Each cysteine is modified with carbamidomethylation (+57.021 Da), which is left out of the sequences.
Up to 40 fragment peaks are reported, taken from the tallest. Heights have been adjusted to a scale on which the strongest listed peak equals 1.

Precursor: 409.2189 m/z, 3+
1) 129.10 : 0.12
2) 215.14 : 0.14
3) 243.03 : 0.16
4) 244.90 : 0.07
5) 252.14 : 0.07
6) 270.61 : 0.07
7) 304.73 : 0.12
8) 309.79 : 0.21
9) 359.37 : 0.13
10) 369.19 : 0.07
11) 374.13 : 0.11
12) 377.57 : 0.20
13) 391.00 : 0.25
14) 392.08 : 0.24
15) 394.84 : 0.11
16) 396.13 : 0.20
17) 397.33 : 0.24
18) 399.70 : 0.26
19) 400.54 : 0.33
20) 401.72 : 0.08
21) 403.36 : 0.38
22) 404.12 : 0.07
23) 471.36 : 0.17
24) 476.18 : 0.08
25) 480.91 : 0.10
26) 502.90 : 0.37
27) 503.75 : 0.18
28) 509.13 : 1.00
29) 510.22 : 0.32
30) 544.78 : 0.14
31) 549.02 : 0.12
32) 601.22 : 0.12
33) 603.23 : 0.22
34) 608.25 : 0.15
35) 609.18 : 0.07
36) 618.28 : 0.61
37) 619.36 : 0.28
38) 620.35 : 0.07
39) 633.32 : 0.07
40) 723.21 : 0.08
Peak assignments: 252.14 y4 2+; 304.73 b5 2+; 309.79 y5 2+; 359.37 y6 2+; 374.13 y3; 396.13 b3; 403.36 precursor-H2O 3+; 471.36 y8-H2O 2+; 476.18 b8 2+; 509.13 b4; 510.22 b4 M+1; 544.78 y9 2+; 601.22 y5-NH3; 608.25 b5; 609.18 b5 M+1; 618.28 y5; 619.36 y5 M+1; 723.21 b6
Call: HEEIVDEVKK
Confidence in the match: 99%
PTMs: none
Formula: C53H88N14O19
Theoretical neutral mass: 1224.6350 Da
Bond coverage: 7 of 9
Measured neutral mass: 1224.635 Da
Stretches of unproven order: none

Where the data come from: Proteins were subjected to digestion with trypsin. Acquired with CID fragmentation. Fragment tolerance: 0.5 m/z.